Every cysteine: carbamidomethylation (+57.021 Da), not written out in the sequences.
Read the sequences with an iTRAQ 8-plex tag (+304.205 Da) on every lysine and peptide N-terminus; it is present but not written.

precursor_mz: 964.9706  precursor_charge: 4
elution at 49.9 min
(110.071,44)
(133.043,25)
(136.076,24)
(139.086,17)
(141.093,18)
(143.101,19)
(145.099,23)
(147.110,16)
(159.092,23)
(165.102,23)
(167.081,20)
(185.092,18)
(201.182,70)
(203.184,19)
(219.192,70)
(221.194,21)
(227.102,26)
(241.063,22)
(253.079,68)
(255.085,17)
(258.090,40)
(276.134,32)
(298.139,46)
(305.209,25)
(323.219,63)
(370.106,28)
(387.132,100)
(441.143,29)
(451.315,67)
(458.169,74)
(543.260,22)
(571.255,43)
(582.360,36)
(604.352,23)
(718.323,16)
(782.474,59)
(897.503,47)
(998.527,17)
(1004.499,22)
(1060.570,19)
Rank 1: CPEALFQPSFLGMESCGIHETTYN[+0.9840]SIMK
Assignment confidence: weak, 60%
Assignments: 110.071 (Imm-H) | 133.043 (Imm-C(cam)) | 136.076 (Imm-Y) | 298.139 (int. PEA) | 451.315 (y1) | 582.360 (y2) | 782.474 (y4) | 897.503 (y5) | 1060.570 (y6)

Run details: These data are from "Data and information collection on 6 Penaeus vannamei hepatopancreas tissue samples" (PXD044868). Organism(s): Penaeus vannamei. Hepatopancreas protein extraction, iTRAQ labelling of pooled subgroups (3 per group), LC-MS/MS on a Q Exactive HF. Experimental condition: material: hepatopancreas; treatment: white spot syndrome virus infection; time: 12 h post infection. Proteolytic enzyme: trypsin. The instrument used was Q Exactive HF.